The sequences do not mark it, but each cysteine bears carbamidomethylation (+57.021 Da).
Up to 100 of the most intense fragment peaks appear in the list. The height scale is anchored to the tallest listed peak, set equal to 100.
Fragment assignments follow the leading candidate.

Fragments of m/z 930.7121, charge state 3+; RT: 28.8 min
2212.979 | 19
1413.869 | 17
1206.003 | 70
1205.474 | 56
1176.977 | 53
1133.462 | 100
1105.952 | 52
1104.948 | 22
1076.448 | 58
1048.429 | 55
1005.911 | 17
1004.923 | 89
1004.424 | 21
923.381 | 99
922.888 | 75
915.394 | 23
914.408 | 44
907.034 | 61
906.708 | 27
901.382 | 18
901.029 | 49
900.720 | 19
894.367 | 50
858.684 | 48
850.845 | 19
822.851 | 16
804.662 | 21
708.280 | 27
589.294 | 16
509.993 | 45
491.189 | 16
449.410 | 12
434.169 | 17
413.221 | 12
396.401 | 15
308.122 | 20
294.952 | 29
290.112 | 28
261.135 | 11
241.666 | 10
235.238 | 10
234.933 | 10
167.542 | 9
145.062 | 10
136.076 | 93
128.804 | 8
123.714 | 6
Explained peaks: 914.408 = y(10), 850.845 = y(20)^2, 894.367 = y(21)^2 +S, 922.888 = y(22)^2 +G, 1004.424 = y(23)^2 +Y, 1076.448 = y(25)^2 +GS, 1104.948 = y(26)^2 +G, 1133.462 = y(27)^2 +G, 1176.977 = y(28)^2 +S, 1205.474 = y(29)^2 +G, 290.112 = internal-SYG-H2O, 308.122 = internal-SYG, 136.076 = imm Y
Hits: {"(carb)-SSYGSGGGSYGSGGGGGGHGSYGSGSSSGGYR": "90%"}
Theoretical neutral mass: 2789.0934 Da
Precursor mass error: +7.5 ppm
Share of listed intensity explained: 40%
Bond coverage: 10 of 31
From protein: Keratin, type II cytoskeletal 1 (KRT1, P04264)
Position in protein: 557-588
Neutral mass: 2789.114 Da
Order not fixed by the main ion series: S1-Y3, G8-S9, G13-Y22, G23-R32

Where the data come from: Derived from Homo sapiens. The spectra were recorded with HCD fragmentation.